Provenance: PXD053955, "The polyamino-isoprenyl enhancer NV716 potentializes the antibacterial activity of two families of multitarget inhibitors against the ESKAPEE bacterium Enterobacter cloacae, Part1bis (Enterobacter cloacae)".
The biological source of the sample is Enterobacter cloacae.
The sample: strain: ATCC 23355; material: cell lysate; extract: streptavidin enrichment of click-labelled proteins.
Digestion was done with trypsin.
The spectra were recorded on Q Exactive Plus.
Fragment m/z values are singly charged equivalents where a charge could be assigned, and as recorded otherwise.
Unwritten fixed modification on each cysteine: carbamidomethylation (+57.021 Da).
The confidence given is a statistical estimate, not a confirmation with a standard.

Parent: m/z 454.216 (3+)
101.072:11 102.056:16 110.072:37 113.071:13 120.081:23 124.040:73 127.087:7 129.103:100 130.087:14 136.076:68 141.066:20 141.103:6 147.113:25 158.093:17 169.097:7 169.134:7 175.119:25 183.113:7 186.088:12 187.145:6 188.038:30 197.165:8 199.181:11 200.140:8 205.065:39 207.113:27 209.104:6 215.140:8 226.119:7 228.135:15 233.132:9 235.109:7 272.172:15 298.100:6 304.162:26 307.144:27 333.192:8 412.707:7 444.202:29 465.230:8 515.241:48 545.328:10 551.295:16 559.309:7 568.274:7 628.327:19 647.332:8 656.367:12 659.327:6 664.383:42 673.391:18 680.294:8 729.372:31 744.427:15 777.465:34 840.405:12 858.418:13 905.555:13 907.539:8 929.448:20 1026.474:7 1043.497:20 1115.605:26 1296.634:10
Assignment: GM(+15.99)INAETLAHCK
How sure: 99%
Theoretical neutral mass: 1359.6275 Da
Explained intensity: 41%
Backbone bonds with an ion: 10 of 11
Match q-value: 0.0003
Precursor neutral mass: 1359.626 Da
Peak identities: 102.056 Imm-E, 110.072 Imm-H, 129.103 y1-H2O, 130.087 y1-NH3, 141.066 b2-CH4SO, 147.113 y1, 205.065 b2, 307.144 y2, 444.202 y3, 465.230 y8^2, 515.241 y4, 568.274 b6-CH4SO, 628.327 y5, 729.372 y6, 840.405 y7-H2O, 858.418 y7, 929.448 y8, 1026.474 y9-NH3, 1043.497 y9